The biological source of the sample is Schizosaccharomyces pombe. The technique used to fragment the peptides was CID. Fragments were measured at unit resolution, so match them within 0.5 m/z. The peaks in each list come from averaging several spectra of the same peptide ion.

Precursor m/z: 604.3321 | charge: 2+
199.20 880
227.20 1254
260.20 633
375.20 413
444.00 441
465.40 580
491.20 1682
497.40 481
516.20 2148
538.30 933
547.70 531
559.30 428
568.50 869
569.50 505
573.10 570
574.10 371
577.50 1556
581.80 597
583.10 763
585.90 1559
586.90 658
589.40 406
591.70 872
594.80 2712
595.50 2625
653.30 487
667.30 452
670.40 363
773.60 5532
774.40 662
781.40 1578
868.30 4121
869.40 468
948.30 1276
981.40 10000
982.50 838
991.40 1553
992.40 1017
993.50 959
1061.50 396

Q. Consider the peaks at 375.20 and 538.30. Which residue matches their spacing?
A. They sit 163.10 apart, and that matches tyrosine (Y) (residue mass 163.06).

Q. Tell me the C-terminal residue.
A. Lysine, symbol K.

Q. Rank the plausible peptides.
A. LLLSNEYDLK
Chance of being right: 99%

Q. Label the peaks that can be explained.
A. y2 (260.20); y3 (375.20); y4 (538.30); y5 (667.30); y6 (781.40); y7 (868.30); y8 (981.40); y8 2+ (491.20); y9 2+ (547.70); b2 (227.20); b6 (670.40); b9 (1061.50); b6-NH3 (653.30); a2 (199.20); precursor-H2O 2+ (595.50); y7 isotope (869.40); y8 isotope (982.50)